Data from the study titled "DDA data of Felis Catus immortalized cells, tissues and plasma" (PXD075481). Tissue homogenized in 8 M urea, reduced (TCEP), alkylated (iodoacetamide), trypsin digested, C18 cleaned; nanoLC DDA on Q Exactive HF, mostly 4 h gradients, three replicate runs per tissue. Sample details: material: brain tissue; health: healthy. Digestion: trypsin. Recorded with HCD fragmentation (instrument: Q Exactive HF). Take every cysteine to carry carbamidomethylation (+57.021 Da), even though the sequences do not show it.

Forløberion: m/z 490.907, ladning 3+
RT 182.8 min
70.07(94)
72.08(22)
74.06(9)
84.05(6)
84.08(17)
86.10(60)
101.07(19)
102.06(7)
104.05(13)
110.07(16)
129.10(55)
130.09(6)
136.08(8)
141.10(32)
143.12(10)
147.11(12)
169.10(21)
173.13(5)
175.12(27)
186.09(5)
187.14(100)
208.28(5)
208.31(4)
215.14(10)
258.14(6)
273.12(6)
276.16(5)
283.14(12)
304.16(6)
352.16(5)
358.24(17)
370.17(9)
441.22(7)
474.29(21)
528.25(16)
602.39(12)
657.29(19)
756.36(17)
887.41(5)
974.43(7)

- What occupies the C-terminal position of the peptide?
  R = arginine.

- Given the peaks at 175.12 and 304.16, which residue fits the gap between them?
  Taking the difference yields 129.04, in agreement with glutamate (E), residue mass 129.04.

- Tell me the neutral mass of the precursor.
  With 1.00728 as the proton mass, (m/z − 1.00728) × 3 = 1469.699 Da.

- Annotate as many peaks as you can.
  175.12 -> y1 +R; 304.16 -> y2 +E; 441.22 -> y3 +H; 528.25 -> y4 +S; 657.29 -> y5 +E; 756.36 -> y6 +V; 887.41 -> y7 +M; 974.43 -> y8 +S; 215.14 -> b2 +TL; 370.17 -> y6-NH3++; 74.06 -> a1; 187.14 -> a2; 141.10 -> int PA-CO; 169.10 -> int PA; 186.09 -> int AN; 273.12 -> int ANS; 283.14 -> int PAN; 70.07 -> imm. P; 72.08 -> imm. V; 84.05 -> imm. E-H2O; 86.10 -> imm. L/I; 102.06 -> imm. E; 104.05 -> imm. M; 110.07 -> imm. H

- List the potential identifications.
  - TLPANSMVESHER 99%